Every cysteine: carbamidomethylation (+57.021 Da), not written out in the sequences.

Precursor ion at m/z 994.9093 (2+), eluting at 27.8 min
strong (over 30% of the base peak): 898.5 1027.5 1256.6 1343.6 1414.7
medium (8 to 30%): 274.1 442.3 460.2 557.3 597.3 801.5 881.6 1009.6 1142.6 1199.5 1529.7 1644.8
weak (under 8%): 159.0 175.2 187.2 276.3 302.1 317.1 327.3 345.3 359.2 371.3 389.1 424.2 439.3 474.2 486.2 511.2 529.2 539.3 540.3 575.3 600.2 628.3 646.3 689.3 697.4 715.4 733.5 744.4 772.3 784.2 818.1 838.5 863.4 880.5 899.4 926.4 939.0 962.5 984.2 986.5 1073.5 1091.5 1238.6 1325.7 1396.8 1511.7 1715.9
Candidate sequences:
- TGDADDASGGDEPGFGTYTR: 0.99
Monoisotopic mass: 1987.8032 Da
Precursor mass error: +0.4 ppm
Matched intensity: 89%
Cleavages seen: 18 of 19
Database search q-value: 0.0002
Neutral mass: 1987.804 Da
Ions assigned:
898.5: y8+
1343.6: y13+
1256.6: y12+
1027.5: y9+
1414.7: y14+
1199.5: y11+
1529.7: y15+
1644.8: y16+
597.3: y5+
1142.6: y10+
274.1: b3+
460.2: b5+
881.6: y8-NH3+
1009.6: y9-H2O+
557.3: b6-H2O+
442.3: b5-H2O+
801.5: y7+
628.3: b7-H2O+
899.4: y8+ isotope
1325.7: y13-H2O+
575.3: b6+
439.3: y3+
744.4: y6+
1238.6: y12-H2O+
345.3: b4+
540.3: y4+
646.3: b7+
715.4: b8-H2O+
1715.9: y17+
1396.8: y14-H2O+
962.5: b11+
1511.7: y15-H2O+
772.3: b9-H2O+
159.0: b2+
276.3: y2+
175.2: y1+
733.5: b8+
1073.5: b12-H2O+
880.5: y8-H2O+
1091.5: b12+
327.3: b4-H2O+

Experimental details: Conditions of this sample: run type: fraction series; organism: Candidatus Nanohaloarchaeum antarcticus with Halorubrum lacusprofundi (enrichment co-culture); material: cells (whole cell protein extract); extract: SDS-PAGE gel slice, in-gel trypsin digest; fraction: gel slice 95-175 kDa. Cleavage enzyme: trypsin. Measurements were performed with Orbitrap Fusion Lumos as the instrument. Fragment m/z values are accurate only to about 0.5.